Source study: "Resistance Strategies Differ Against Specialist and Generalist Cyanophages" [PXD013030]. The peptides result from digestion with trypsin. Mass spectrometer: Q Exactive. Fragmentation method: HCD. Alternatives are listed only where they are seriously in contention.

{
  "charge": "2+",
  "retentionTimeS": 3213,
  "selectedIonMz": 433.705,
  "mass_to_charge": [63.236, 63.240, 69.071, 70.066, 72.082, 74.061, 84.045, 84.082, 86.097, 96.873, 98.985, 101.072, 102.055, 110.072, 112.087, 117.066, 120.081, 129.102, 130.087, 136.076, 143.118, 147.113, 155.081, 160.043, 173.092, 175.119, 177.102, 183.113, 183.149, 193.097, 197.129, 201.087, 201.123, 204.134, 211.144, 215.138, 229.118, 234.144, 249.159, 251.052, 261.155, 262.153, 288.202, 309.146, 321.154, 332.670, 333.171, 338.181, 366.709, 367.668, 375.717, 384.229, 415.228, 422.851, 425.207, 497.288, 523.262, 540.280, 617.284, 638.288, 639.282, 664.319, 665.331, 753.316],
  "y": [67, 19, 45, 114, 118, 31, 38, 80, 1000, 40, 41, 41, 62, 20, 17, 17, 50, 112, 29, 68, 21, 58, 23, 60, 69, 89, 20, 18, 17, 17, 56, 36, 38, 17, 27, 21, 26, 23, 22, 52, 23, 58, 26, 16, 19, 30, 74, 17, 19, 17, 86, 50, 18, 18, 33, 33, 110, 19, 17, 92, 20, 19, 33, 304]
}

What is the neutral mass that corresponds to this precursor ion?
A neutral mass of 865.395 Da follows from (m/z − 1.00728) × 2.

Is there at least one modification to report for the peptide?
Yes. Modification list: deamidation on N2.

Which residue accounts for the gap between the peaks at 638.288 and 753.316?
The peaks are 115.028 apart, matching asparagine (N) with deamidation with residue mass 115.027.

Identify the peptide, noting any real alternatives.
IN[Deamidated]DGQYR (confidence 0.98)

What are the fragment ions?
L/I immonium (86.097), y6 (753.316), y4 (523.262), y5 (638.288), y1 (175.119), Y immonium (136.076), Q immonium (101.072), a2 (201.123), Q-NH3 immonium (84.045), b2 (229.118), y2-NH3 (321.154), R-NH3 immonium (112.087), y2 (338.181)